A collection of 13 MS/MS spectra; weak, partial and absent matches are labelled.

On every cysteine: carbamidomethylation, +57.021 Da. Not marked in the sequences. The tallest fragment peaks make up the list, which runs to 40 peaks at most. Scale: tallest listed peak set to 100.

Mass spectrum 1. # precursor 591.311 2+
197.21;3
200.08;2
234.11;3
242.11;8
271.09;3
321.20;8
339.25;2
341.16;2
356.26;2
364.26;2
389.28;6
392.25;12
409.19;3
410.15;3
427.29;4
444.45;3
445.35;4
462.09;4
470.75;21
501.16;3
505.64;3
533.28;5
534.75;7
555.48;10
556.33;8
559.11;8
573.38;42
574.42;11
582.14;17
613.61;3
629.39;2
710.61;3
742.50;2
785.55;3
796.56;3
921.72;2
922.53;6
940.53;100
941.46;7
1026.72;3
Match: IKPTIQDTEH - almost certain, 99%
Mods: none
Molecular formula: C51H84N14O18
Bond coverage: 7 of 9
Peaks accounted for:
242.11 → b2
321.20 → b3-H2O
339.25 → b3
470.75 → y8 2+
501.16 → y4
582.14 → precursor-H2O 2+
629.39 → y5
742.50 → y6
796.56 → b7
922.53 → y8-H2O
940.53 → y8
941.46 → y8 isotope
1026.72 → b9

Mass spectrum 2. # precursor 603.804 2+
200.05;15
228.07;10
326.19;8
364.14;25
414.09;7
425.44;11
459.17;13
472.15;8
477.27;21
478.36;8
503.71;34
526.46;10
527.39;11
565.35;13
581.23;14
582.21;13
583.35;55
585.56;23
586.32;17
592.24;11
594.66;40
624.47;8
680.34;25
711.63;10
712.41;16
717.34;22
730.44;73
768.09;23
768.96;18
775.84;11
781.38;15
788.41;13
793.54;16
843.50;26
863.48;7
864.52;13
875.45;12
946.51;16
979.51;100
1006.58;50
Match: NIDALDSSPFK - almost certain, 99%
Mods: none
Molecular formula: C53H83N13O19
Bond coverage: 6 of 10
Peaks accounted for:
200.05 → a2
228.07 → b2
326.19 → b3-NH3
414.09 → b4
478.36 → y4
527.39 → b5
565.35 → y5
594.66 → precursor-H2O 2+
680.34 → y6
712.41 → b7-NH3
788.41 → a8
793.54 → y7
864.52 → y8
979.51 → y9

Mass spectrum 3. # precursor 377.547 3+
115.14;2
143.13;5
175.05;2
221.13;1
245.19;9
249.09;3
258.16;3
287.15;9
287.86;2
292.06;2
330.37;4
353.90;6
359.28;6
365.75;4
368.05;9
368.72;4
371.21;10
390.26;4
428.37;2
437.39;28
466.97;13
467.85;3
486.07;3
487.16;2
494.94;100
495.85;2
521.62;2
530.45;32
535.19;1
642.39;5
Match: AADIRDVSKR - almost certain, 99%
Mods: none
Molecular formula: C46H83N17O16
Bond coverage: 6 of 9
Peaks accounted for:
115.14 → a2
143.13 → b2
175.05 → y1
245.19 → y4 2+
258.16 → b3
371.21 → b4 or b7 2+
390.26 → y3
437.39 → y7 2+
494.94 → y8 2+
530.45 → y9 2+
642.39 → b6

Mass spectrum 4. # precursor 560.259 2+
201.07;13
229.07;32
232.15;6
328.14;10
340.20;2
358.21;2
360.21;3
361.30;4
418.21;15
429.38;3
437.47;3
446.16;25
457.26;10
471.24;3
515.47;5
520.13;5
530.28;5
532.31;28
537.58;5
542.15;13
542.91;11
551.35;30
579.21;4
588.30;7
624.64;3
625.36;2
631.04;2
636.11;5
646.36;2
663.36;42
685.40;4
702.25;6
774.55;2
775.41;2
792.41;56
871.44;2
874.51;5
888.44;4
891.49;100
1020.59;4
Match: VEVEMNGEGR - almost certain, 99%
Mods: none
Molecular formula: C44H74N14O18S
Bond coverage: 8 of 9
Peaks accounted for:
201.07 → a2
229.07 → b2
232.15 → y2
328.14 → b3
361.30 → y3
418.21 → y4
429.38 → a4
446.16 → y8 2+
457.26 → b4
532.31 → y5
551.35 → precursor-H2O 2+
588.30 → b5
646.36 → y6-NH3
663.36 → y6
685.40 → b6-NH3
702.25 → b6
775.41 → y7-NH3
792.41 → y7
871.44 → b8-NH3
888.44 → b8
891.49 → y8
1020.59 → y9

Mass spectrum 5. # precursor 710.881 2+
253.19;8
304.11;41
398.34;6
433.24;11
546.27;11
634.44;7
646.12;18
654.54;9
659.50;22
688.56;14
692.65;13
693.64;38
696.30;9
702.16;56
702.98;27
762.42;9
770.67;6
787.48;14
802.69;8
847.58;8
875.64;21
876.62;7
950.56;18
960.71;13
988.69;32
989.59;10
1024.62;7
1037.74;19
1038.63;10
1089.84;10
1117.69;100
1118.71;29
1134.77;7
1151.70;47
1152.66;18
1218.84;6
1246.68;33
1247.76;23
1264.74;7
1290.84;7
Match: IRNSYQLIEER - almost certain, 99%
Mods: none
Molecular formula: C61H101N19O20
Bond coverage: 10 of 10
Peaks accounted for:
253.19 → b2-NH3
304.11 → y2
433.24 → y3
546.27 → y4
634.44 → b5
654.54 → y10 2+
659.50 → y5
702.16 → precursor-H2O 2+
762.42 → b6
770.67 → y6-NH3
787.48 → y6
847.58 → a7
875.64 → b7
876.62 → b7 isotope
950.56 → y7
960.71 → a8
988.69 → b8
989.59 → b8 isotope
1037.74 → y8
1038.63 → y8 isotope
1117.69 → b9
1118.71 → b9 isotope
1134.77 → y9-NH3
1151.70 → y9
1152.66 → y9 isotope
1218.84 → a10
1246.68 → b10
1247.76 → b10 isotope
1290.84 → y10-NH3

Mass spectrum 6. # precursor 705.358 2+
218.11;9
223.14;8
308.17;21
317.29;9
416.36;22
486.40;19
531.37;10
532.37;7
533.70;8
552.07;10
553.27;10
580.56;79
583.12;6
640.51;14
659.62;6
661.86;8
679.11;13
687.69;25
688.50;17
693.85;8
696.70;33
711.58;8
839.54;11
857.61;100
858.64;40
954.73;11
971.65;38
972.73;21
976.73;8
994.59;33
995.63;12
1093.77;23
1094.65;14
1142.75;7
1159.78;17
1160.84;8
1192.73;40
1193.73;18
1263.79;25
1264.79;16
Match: SYGMNPTKDVVAK - almost certain, 99%
Mods: none
Molecular formula: C61H100N16O20S
Bond coverage: 11 of 12
Peaks accounted for:
223.14 → a2
308.17 → b3
317.29 → y3
416.36 → y4
486.40 → y9 2+
531.37 → y5
552.07 → y10 2+
580.56 → y11 2+
659.62 → y6
661.86 → y12 2+
696.70 → precursor-H2O 2+
857.61 → y8
858.64 → y8 isotope
954.73 → y9-NH3
971.65 → y9
972.73 → y9 isotope
976.73 → b9-H2O
994.59 → b9
995.63 → b9 isotope
1093.77 → b10
1094.65 → b10 isotope
1142.75 → y11-NH3
1159.78 → y11
1160.84 → y11 isotope
1192.73 → b11
1193.73 → b11 isotope
1263.79 → b12
1264.79 → b12 isotope

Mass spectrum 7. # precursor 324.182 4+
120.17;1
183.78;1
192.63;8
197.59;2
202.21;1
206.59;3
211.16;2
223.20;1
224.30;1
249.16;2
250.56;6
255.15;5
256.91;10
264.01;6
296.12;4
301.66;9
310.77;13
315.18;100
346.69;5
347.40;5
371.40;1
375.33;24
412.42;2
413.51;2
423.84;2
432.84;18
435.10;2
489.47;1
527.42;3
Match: EKATDFIDKVK - highly likely, 90%
Mods: none
Molecular formula: C58H96N14O19
Bond coverage: 3 of 10
Peaks accounted for:
250.56 → y6 3+
301.66 → y5 2+
346.69 → b6 2+
375.33 → y6 2+
423.84 → y7-H2O 2+
432.84 → y7 2+

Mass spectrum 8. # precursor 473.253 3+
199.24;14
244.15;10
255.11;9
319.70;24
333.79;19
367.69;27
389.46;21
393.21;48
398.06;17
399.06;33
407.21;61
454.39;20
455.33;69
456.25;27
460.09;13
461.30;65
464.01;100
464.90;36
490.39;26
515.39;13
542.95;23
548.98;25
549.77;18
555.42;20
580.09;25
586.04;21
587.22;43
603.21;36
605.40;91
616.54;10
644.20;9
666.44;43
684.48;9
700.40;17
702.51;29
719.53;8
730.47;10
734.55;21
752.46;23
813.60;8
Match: SSHIQIFDTTLR - highly likely, 90%
Mods: none
Molecular formula: C62H100N18O20
Bond coverage: 4 of 11
Peaks accounted for:
333.79 → b6 2+
389.46 → y3
407.21 → b7 2+
490.39 → y4
515.39 → b9 2+
605.40 → y5
666.44 → b6
752.46 → y6
813.60 → b7

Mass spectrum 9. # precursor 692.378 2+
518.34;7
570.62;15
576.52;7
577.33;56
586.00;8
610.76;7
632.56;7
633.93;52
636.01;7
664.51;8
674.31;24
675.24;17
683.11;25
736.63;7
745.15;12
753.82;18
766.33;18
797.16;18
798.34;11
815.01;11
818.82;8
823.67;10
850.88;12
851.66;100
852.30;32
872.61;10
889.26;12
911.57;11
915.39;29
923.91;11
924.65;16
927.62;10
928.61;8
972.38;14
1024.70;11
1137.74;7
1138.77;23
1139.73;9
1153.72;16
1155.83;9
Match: NDLNEIPQLVTK - highly likely, 90%
Mods: none
Molecular formula: C60H102N16O21
Bond coverage: 2 of 11
Peaks accounted for:
924.65 → b8
927.62 → y8
1024.70 → y9-NH3
1137.74 → y10-NH3

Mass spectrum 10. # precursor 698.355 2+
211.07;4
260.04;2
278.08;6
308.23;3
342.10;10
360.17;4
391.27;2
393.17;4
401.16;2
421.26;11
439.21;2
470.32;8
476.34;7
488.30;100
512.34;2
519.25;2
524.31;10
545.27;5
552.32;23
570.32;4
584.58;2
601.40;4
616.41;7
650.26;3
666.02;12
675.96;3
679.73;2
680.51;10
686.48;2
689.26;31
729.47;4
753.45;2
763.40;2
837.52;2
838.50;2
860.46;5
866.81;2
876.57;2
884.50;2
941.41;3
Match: QM(ox)FIMLAPTAEK - about even, 60% or QMFIM(ox)LAPTAEK - less likely, 25%
These differ only in where the modification sits.
Peaks accounted for, assuming the first:
519.25 → b4-NH3
545.27 → y5
616.41 → y6
650.26 → b5-NH3
689.26 → precursor-H2O 2+
729.47 → y7
860.46 → y8

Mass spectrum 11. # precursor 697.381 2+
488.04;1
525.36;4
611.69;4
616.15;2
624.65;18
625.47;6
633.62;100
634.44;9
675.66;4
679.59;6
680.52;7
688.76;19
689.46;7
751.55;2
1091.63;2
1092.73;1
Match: RGGGVSETFTVRK - highly likely, 90%
Mods: none
Molecular formula: C59H100N20O19
Bond coverage: 3 of 12
Peaks accounted for:
624.65 → b12 2+
751.55 → y6
1091.63 → b11
1092.73 → b11 isotope

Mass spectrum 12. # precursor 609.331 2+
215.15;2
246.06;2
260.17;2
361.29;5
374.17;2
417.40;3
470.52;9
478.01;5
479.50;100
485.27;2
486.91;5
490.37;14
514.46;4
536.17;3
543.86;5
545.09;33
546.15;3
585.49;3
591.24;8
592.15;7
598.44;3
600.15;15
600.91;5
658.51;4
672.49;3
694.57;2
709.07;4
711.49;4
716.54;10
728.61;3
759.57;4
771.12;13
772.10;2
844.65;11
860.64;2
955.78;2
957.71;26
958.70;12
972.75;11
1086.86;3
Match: MNQQLIETLK - almost certain, 99%
Mods: none
Molecular formula: C52H92N14O17S
Bond coverage: 7 of 9
Peaks accounted for:
246.06 → b2
260.17 → y2
361.29 → y3
374.17 → b3
485.27 → b4-NH3
486.91 → y8 2+
490.37 → y4
543.86 → y9 2+
585.49 → y5-H2O
598.44 → b5-NH3
600.15 → precursor-H2O 2+
711.49 → b6-NH3
716.54 → y6
728.61 → b6
844.65 → y7
955.78 → y8-NH3
972.75 → y8
1086.86 → y9

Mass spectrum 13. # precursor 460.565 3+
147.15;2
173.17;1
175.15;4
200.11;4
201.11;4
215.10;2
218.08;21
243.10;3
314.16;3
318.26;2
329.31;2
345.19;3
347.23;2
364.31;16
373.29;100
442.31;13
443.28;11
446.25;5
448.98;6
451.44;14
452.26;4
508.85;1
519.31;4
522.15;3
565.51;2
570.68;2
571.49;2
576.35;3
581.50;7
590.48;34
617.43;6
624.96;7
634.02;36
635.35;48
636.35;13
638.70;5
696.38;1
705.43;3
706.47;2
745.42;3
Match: LSYRDPEDKEK - almost certain, 99%
Mods: none
Molecular formula: C59H94N16O22
Bond coverage: 5 of 10
Peaks accounted for:
364.31 → b3
373.29 → y6 2+
519.31 → y4
590.48 → y9 2+
634.02 → y10 2+
635.35 → b5
636.35 → b5 isotope
745.42 → y6

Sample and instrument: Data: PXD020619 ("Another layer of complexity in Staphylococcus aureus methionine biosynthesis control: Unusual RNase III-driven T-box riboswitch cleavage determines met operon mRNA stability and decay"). Organism(s): Staphylococcus aureus subsp. aureus str. Newman. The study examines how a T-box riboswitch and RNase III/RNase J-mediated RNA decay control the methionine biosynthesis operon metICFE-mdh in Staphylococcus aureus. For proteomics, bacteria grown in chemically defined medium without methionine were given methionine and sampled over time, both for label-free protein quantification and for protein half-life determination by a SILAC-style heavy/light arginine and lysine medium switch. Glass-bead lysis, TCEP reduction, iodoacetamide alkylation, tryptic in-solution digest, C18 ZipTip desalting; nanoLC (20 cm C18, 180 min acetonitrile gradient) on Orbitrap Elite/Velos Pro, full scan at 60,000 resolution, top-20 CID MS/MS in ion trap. Proteolytic enzyme: trypsin. Expect fragment mass errors of up to 0.5 m/z.